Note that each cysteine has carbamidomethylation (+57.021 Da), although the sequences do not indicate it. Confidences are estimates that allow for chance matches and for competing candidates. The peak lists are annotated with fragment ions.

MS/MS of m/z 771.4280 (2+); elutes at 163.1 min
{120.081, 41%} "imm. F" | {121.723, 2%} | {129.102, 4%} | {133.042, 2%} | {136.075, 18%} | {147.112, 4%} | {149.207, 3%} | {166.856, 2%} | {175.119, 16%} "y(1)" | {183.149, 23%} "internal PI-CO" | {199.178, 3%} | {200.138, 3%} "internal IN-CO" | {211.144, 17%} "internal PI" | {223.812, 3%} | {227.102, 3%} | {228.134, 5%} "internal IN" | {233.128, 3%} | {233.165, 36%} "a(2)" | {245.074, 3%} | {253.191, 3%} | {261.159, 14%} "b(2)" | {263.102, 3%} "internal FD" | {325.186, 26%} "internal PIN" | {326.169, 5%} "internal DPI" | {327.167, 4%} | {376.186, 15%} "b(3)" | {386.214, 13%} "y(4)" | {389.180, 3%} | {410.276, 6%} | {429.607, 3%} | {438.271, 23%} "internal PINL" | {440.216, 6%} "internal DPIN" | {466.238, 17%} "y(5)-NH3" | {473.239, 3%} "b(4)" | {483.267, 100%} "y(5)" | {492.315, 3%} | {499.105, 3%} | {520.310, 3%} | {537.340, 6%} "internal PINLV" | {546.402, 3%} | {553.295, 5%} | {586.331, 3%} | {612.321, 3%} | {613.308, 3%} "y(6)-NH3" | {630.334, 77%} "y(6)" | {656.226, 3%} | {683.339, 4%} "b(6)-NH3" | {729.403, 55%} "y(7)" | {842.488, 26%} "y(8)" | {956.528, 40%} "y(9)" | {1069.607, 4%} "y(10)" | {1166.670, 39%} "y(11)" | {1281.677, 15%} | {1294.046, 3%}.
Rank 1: LFDPINLVFPPGGR [0.99]
Error: +0.8 ppm
Intensity explained: 85%
Cleavages seen: 10 of 13
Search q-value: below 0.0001
Protein: Conserved oligomeric Golgi complex subunit 5 (Cog5, Q8C0L8)
Precursor neutral mass: 1540.841 Da
Stretches of unproven order: L1-F2, P11-G13

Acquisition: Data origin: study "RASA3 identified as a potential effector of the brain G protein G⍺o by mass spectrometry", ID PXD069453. Organism(s): Mus musculus. Experimental condition: material: whole brain lysate immunoprecipitate; treatment: anti-Gαo IP, GDP; dose: 100 µM nucleotide; extract: gel plug in-gel tryptic digest. Enzymatic digestion was performed using trypsin. For these measurements the instrument was Q Exactive Plus and fragmentation was done by HCD.